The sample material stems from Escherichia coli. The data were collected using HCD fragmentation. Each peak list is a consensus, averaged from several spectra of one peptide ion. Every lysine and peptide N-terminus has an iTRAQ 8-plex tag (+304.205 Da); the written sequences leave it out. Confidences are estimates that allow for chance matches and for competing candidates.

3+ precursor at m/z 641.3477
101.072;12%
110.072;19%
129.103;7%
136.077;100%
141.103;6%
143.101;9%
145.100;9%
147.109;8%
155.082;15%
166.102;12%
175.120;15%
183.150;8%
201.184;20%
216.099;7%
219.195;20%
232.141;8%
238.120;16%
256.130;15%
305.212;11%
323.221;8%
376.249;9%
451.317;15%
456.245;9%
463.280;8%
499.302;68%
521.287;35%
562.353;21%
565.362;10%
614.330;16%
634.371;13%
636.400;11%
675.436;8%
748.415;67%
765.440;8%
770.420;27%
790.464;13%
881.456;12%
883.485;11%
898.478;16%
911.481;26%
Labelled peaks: y1 175.120; y2 232.141; y5 499.302; y6 614.330; y8 770.420; y9 898.478; b2 521.287; b3 634.371; b4 748.415; b5 911.481; y9-NH3 881.456; a5 883.485; internal GP 155.082; Q immonium 101.072; Y immonium 136.077; tag ion 305.212
Putative IDs:
#1 TDLNYLQGVDGPIGR - confident
Chemical formula: C77[13C]7H136N23[15N]O27 | Monoisotopic mass: 1921.0212 Da | Taxon: Escherichia coli | Order not fixed by the main ion series: T1-D2, G8-V9, G11-I13